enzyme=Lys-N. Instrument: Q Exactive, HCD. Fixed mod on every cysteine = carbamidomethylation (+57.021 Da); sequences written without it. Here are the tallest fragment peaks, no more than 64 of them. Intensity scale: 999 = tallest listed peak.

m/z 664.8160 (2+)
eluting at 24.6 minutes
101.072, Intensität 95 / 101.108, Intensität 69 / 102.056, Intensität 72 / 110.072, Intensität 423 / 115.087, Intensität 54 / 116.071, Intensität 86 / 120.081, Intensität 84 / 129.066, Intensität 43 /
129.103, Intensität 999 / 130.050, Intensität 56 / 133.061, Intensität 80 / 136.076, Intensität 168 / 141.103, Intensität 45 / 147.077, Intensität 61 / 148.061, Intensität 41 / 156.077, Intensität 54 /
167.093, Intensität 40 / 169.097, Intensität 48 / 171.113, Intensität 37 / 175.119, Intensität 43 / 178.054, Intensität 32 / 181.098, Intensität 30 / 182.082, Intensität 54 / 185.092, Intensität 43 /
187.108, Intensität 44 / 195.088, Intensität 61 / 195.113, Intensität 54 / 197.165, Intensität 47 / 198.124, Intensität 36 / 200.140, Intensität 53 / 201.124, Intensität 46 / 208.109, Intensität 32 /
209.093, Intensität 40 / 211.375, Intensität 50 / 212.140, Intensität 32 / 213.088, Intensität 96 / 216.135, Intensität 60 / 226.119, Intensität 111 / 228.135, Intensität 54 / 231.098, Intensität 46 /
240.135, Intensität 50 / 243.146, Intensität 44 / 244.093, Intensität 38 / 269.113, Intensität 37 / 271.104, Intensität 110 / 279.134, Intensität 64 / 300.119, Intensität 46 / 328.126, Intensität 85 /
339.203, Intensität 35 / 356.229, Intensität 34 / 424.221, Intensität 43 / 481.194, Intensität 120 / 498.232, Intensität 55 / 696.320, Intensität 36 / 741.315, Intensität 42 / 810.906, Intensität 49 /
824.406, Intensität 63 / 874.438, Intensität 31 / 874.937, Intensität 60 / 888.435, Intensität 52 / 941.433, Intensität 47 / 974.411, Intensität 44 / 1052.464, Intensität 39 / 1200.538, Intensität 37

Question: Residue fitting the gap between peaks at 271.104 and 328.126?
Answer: The residue mass of glycine (G) is 57.021, which matches the gap of 57.022.

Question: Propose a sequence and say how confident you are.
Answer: KMQSLNEGLGHD
Confidence: high
Close rivals: none in contention

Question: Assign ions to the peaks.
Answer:
101.072  imm Q
101.108  a1
102.056  imm E
110.072  imm H
271.104  y2
328.126  y3
498.232  y5
741.315  y7
941.433  y9
1052.464  y10-NH3
1200.538  y11

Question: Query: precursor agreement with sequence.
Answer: Calc. m/z 664.8168, error -1.2 ppm.

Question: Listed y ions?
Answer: y2, y3, y5, y7, y9 and y11.

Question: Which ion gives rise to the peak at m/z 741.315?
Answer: m/z 741.315 is assigned as y7, that is, the last 7 residues (NEGLGHD), charge 1+.

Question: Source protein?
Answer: Rootletin (A0A1I8IN59), residues 855 to 866 (not unique: other genes encoding it, 4).